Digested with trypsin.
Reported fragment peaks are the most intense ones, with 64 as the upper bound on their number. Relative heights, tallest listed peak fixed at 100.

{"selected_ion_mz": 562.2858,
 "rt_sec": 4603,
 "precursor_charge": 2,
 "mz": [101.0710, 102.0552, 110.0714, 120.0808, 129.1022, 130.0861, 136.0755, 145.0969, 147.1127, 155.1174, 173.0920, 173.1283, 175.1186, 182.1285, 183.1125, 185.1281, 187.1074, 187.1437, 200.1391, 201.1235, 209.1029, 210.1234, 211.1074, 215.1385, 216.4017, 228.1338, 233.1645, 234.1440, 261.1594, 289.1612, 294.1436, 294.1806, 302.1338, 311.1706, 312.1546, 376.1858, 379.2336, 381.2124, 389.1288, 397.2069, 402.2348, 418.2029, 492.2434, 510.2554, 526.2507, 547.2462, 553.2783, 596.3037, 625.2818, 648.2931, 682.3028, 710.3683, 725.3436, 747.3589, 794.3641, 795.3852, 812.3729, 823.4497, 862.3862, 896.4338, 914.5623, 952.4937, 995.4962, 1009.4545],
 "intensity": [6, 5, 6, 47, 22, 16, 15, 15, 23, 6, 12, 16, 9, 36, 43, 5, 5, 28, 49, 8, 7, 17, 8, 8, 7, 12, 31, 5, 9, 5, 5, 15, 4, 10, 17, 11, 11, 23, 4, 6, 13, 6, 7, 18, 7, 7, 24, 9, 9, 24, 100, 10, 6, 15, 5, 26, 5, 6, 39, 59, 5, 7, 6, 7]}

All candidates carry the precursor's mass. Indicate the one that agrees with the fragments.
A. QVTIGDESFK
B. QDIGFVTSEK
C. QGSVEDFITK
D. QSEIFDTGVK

The answer is A. Matched b and y ions by option: 10 for A, 3 for B, 2 for C and 2 for D.

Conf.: high, 99%
Identified fragments: [(147.1127, "y1"), (294.1806, "y2"), (381.2124, "y3"), (510.2554, "y4"), (625.2818, "y5"), (682.3028, "y6"), (795.3852, "y7"), (896.4338, "y8"), (995.4962, "y9"), (228.1338, "b2"), (129.1022, "y1-H2O"), (130.0861, "y1-NH3"), (492.2434, "y4-H2O"), (210.1234, "b2-H2O"), (211.1074, "b2-NH3"), (311.1706, "b3-H2O"), (312.1546, "b3-NH3"), (596.3037, "b6-H2O"), (725.3436, "b7-H2O"), (812.3729, "b8-H2O"), (101.0710, "a1"), (200.1391, "a2"), (553.2783, "precursor-H2O 2+"), (173.1283, "int(VT-CO)"), (183.1125, "int(VT-H2O)"), (187.1437, "int(TI-CO)"), (201.1235, "int(VT)"), (215.1385, "int(TI)"), (389.1288, "int(GDES)"), (102.0552, "Imm-E"), (120.0808, "Imm-F")]